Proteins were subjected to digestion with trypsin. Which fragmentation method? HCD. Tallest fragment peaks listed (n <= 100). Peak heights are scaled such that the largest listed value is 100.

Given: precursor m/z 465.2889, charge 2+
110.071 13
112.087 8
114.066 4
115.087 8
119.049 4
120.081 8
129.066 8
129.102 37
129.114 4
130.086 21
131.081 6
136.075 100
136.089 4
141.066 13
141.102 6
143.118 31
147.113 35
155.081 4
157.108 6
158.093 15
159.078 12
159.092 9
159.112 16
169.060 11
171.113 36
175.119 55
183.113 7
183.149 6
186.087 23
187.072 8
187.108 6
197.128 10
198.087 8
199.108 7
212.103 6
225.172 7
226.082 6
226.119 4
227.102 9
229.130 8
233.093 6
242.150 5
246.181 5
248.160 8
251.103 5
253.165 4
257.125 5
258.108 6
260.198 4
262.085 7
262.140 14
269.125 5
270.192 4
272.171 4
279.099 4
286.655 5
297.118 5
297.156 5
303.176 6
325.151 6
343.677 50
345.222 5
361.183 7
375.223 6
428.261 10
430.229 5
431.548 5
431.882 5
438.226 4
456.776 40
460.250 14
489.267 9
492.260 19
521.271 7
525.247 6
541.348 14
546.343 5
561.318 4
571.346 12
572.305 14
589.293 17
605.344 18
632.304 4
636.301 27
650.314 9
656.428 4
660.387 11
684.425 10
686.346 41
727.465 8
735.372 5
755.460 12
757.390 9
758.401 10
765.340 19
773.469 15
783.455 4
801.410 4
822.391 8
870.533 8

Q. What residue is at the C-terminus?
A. Arginine (R).

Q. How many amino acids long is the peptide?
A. 8 amino acid residues.

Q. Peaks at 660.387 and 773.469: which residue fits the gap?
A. With a residue mass of 113.084, leucine or isoleucine (L/I) matches the gap of 113.082.

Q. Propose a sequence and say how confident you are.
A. RIVAMIAR [99%]

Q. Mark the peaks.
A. immonium R-NH3 = 112.087, a1 = 129.114, y1-H2O = 157.108, y1-NH3 = 158.093, y1 = 175.119, y2-NH3 = 229.130, b2-NH3 = 253.165, b2 = 270.192, precursor-NH3 2+ = 456.776, y5 = 561.318, a6 = 656.428, y6 = 660.387, b6 = 684.425, a7 = 727.465, b7 = 755.460, y7 = 773.469

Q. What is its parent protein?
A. AP-3 complex subunit beta-2 (AP3B2, Q13367, Homo sapiens), residues 60 to 67; the same sequence is also encoded elsewhere (other genes: 1).

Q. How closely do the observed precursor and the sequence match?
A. -0.9 ppm, based on a calculated m/z of 465.2893.

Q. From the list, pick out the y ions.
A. y1, y5, y6 and y7.

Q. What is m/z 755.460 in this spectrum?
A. The ion at m/z 755.460 is b7, corresponding to the first 7 residues (RIVAMIA), charge 1+.